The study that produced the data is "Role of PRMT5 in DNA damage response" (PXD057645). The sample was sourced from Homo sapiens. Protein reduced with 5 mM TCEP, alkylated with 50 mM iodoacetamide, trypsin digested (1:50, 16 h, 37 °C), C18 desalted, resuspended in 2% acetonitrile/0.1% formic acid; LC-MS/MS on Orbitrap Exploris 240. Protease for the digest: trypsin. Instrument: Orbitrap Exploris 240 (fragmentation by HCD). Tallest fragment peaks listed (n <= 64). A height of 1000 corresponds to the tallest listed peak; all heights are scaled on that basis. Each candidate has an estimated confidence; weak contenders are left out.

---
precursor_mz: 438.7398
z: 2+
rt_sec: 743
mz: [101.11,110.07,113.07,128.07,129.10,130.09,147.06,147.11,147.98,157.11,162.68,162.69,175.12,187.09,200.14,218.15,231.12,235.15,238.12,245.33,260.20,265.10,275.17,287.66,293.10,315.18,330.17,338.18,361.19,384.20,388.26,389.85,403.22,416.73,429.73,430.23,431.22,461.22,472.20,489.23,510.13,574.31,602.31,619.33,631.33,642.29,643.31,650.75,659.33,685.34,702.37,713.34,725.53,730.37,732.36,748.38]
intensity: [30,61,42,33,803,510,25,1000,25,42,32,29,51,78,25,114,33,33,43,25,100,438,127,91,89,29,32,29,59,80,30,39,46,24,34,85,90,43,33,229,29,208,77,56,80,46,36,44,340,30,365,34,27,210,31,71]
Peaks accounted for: y1 at 147.11, y2 at 218.15, y3 at 275.17, y4 at 388.26, y6 at 619.33, b3 at 315.18, b4 at 489.23, b5 at 602.31, b6 at 659.33, b6²⁺ at 330.17, b7 at 730.37, y1-H2O at 129.10, y1-NH3 at 130.09, y2-H2O at 200.14, b4-NH3 at 472.20, b7-NH3 at 713.34, a5 at 574.31, a6 at 631.33, a7 at 702.37, parent-H2O²⁺ at 429.73, parent-NH3²⁺ at 430.23, immonium K at 101.11
Best hit: RTGC[+71.0371]IGAK
Probability correct: 90%
Other contenders: none in contention
Molecular formula: C35H65N13O11S | Theoretical neutral mass: 875.4647 Da | Precursor mass error: +0.4 ppm | Bonds covered: 6 of 7 | Protein: Large ribosomal subunit protein uL5 (RPL11, P62913) | Residues: 147-154 | Taxon: Homo sapiens | Residues whose order the peaks leave open: R1-T2